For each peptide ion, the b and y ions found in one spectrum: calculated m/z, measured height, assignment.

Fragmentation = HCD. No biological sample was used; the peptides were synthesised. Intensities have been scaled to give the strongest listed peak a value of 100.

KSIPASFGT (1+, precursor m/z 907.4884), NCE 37
(120.066,4) y1+;(177.087,16) y2+;(216.134,15) b2+;(324.155,13) y3+;(329.218,23) b3+;(411.187,12) y4+
(482.225,6) y5+;(579.277,100) y6+;(692.361,7) y7+

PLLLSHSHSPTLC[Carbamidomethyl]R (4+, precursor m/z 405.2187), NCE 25
(175.119,9) y1+;(211.144,34) b2+;(224.620,6) y3++;(295.836,6) b8+++;(323.671,74) y5++;(324.228,18) b3+
(324.847,16) b9+++;(331.205,5) b6++;(335.150,67) y2+;(357.198,8) b10+++;(365.510,3) y9+++;(367.187,10) y6++
(390.880,12) b11+++;(394.521,2) y10+++;(432.216,4) y11+++;(437.312,7) b4+;(443.251,35) b8++;(448.234,100) y3+
(469.910,22) y12+++;(479.232,11) y8++;(486.767,58) b9++;(507.605,13) y13+++;(524.344,4) b5+;(535.293,5) b10++
(547.762,13) y9++;(549.281,58) y4+;(585.817,15) b11++;(591.278,25) y10++;(646.334,48) y5+;(647.820,33) y11++
(661.403,3) b6+;(704.362,8) y12++;(733.366,7) y6+;(748.435,3) b7+;(870.425,3) y7+;(957.457,3) y8+
(972.526,1) b9+

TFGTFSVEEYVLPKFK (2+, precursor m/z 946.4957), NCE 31
(147.113,7) y1+;(249.123,24) b2+;(294.181,18) y2+;(306.145,17) b3+;(407.193,12) b4+;(519.329,100) y4+
(554.261,5) b5+;(632.413,28) y5+;(731.481,12) y6+;(743.403,4) y12++;(793.927,4) y13++;(822.438,7) y14++
(894.545,18) y7+;(1023.587,12) y8+;(1152.630,47) y9+;(1251.698,20) y10+;(1338.730,45) y11+;(1485.799,22) y12+
(1643.868,14) y14+

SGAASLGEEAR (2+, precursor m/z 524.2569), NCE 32
(145.061,31) b2+;(175.119,6) y1+;(216.098,70) b3+;(246.156,15) y2+;(287.135,14) b4+;(337.677,2) y6++
(374.167,7) b5+;(375.199,9) y3+;(416.712,1) y8++;(452.230,1) y9++;(487.251,1) b6+;(504.241,9) y4+
(561.263,100) y5+;(674.347,43) y6+;(761.379,79) y7+;(832.416,38) y8+;(903.453,6) y9+;(960.474,2) y10+

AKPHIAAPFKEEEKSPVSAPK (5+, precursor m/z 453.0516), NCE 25
(147.113,28) y1+;(200.139,25) b2+;(217.629,9) b4++;(244.166,68) y2+;(274.171,22) b5++;(299.682,79) y6++
(309.690,20) b6++;(315.203,10) y3+;(343.198,31) y7++;(345.208,23) b7++;(393.735,23) b8++;(402.235,100) y4+
(434.251,63) b4+;(467.269,18) b9++;(471.766,9) y9++;(501.303,18) y5+;(524.947,60) y14+++;(526.288,20) b14+++
(536.288,10) y10++;(548.626,26) y15+++;(555.298,18) b15+++;(572.305,38) y16+++;(598.356,45) y6+;(600.809,35) y11++
(610.000,16) y17+++;(664.856,11) y12++;(673.362,8) b19+++;(685.388,15) y7+;(724.880,10) b13++;(786.917,12) y14++

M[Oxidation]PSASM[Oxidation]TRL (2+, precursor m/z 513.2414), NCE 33
(132.102,6) y1+;(245.095,54) b2+;(288.203,12) y2+;(312.163,13) y5++;(332.127,10) b3+;(389.251,37) y3+
(403.165,5) b4+;(439.724,63) y8++;(447.694,5) b8++;(536.286,24) y4+;(623.318,78) y5+;(694.355,56) y6+
(781.387,100) y7+;(878.440,64) y8+

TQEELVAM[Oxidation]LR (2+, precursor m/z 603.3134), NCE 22
(175.119,6) y1+;(230.114,87) b2+;(288.203,7) y2+;(359.156,22) b3+;(359.718,1) y6++;(424.239,1) y7++
(435.238,11) y3+;(488.199,19) b4+;(488.760,2) y8++;(506.276,51) y4+;(552.790,7) y9++;(601.283,17) b5+
(605.344,48) y5+;(700.351,12) b6+;(718.428,29) y6+;(771.388,3) b7+;(847.471,31) y7+;(918.424,2) b8+
(976.513,100) y8+;(1031.508,2) b9+

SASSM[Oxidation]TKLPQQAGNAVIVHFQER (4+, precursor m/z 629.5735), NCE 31
(159.076,100) b2+;(175.119,28) y1+;(246.108,21) b3+;(304.162,4) y2+;(333.140,3) b4+;(358.677,40) y5++
(408.212,25) y6++;(432.220,22) y3+;(464.754,34) y7++;(514.288,22) y8++;(524.261,14) b10++;(549.806,22) y9++
(565.297,70) y15+++;(579.289,65) y4+;(588.290,10) b11++;(602.992,7) y16+++;(606.828,17) y10++;(623.808,8) b12++
(635.339,89) y11++;(645.690,13) y17+++;(646.335,9) b19+++;(670.857,77) y12++;(679.373,39) y18+++;(709.319,14) b7+
(716.347,96) y5+;(728.385,31) y19+++;(734.886,41) y13++;(757.395,27) y20+++;(781.058,12) b22+++;(786.406,51) y21+++
(798.916,10) y14++;(815.416,80) y6+;(822.403,42) b8+;(847.442,81) y15++;(903.984,13) y16++;(928.500,76) y7+
(1027.568,24) y8+;(1047.514,7) b10+;(1098.605,8) y9+;(1269.670,8) y11+

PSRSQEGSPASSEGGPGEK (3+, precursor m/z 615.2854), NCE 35
(147.113,5) y1+;(185.092,3) b2+;(215.618,3) y4++;(276.155,4) y2+;(278.646,3) b5++;(343.167,19) b6++
(371.678,16) b7++;(415.194,30) b8++;(430.230,19) y4+;(463.720,18) b9++;(487.251,13) y5+;(499.239,40) b10++
(508.238,79) y11++;(542.755,7) b11++;(544.273,45) y6+;(556.284,8) b5+;(586.271,4) b12++;(673.315,22) y7+
(685.326,13) b6+;(742.348,27) b7+;(760.347,46) y8+;(829.380,100) b8+;(830.382,36) y17++;(847.379,90) y9+
(849.372,5) b18++;(873.898,8) y18++;(918.416,40) y10+;(997.470,13) b10+;(1015.469,49) y11+;(1159.523,5) y13+

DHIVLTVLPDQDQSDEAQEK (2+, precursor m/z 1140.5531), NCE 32
(253.093,86) b2+;(276.155,6) y2+;(366.177,100) b3+;(465.246,73) b4+;(475.251,7) y4+;(578.330,33) b5+
(604.294,12) y5+;(679.377,20) b6+;(719.321,5) y6+;(778.446,16) b7+;(806.353,7) y7+;(891.530,14) b8+
(934.411,12) y8+;(1049.438,7) y9+;(1177.497,7) y10+;(1292.524,4) y11+;(1389.576,69) y12+;(1502.661,28) y13+
(1601.729,9) y14+;(1702.777,11) y15+;(1815.861,10) y16+

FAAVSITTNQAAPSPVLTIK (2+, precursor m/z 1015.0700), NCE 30
(147.113,7) y1+;(219.113,28) b2+;(260.197,8) y2+;(290.150,69) b3+;(389.218,14) b4+;(474.329,21) y4+
(476.250,13) b5+;(589.334,5) b6+;(670.450,33) y6+;(757.482,4) y7+;(854.535,100) y8+;(925.572,47) y9+
(996.609,36) y10+;(1033.531,6) b10+;(1104.568,4) b11+;(1124.667,11) y11+;(1175.605,2) b12+;(1238.710,20) y12+
(1339.758,22) y13+;(1440.806,35) y14+;(1553.890,6) y15+;(1640.922,13) y16+

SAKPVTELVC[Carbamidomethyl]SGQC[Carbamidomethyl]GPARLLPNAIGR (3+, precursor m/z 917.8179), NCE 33
(159.076,3) b2+;(175.119,7) y1+;(232.140,3) y2+;(242.150,3) b5++;(287.171,4) b3+;(345.224,1) y3+
(384.224,4) b4+;(416.262,2) y4+;(483.293,4) b5+;(584.340,2) b6+;(627.357,9) y6+;(697.888,1) y13++
(713.383,2) b7+;(740.441,3) y7+;(790.428,5) y15++;(826.467,2) b8+;(833.944,9) y16++;(853.525,3) y8+
(913.959,27) y17++;(925.535,1) b9+;(963.493,26) y18++;(1020.036,19) y19++;(1084.557,15) y20++;(1085.566,8) b10+
(1135.081,27) y21++;(1184.615,11) y22++;(1233.141,100) y23++

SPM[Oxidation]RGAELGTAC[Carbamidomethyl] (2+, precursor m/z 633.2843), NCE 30
(179.048,100) y1+;(185.092,1) b2+;(250.086,60) y2+;(332.127,1) b3+;(351.133,7) y3+;(373.169,2) b7++
(408.155,9) y4+;(429.711,5) b8++;(458.221,5) b9++;(488.229,3) b4+;(508.745,9) b10++;(541.242,1) y10++
(544.264,4) b11++;(545.250,1) b5+;(589.768,2) y11++;(616.287,6) b6+;(650.281,1) y6+;(745.330,16) b7+
(778.340,1) y8+;(858.414,16) b8+;(915.435,10) b9+;(1016.483,15) b10+;(1081.476,1) y10+;(1087.520,19) b11+

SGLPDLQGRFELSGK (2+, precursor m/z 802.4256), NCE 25
(145.061,1) b2+;(147.113,3) y1+;(204.134,7) y2+;(258.145,6) b3+;(291.166,12) y3+;(355.198,1) b4+
(404.250,7) y4+;(470.225,2) b5+;(533.293,1) y5+;(536.283,1) b10++;(567.817,12) y10++;(583.309,2) b6+
(600.804,2) b11++;(625.330,1) y11++;(657.346,1) b12++;(673.857,100) y12++;(680.361,2) y6+;(700.862,1) b13++
(711.367,2) b7+;(729.373,1) b14++;(730.399,8) y13++;(758.910,2) y14++;(768.389,1) b8+;(836.462,1) y7+
(893.484,8) y8+;(924.490,2) b9+;(1021.543,6) y9+;(1071.558,1) b10+;(1134.627,5) y10+;(1200.601,7) b11+
(1249.654,3) y11+;(1313.685,8) b12+;(1346.706,14) y12+;(1400.717,5) b13+;(1457.738,3) b14+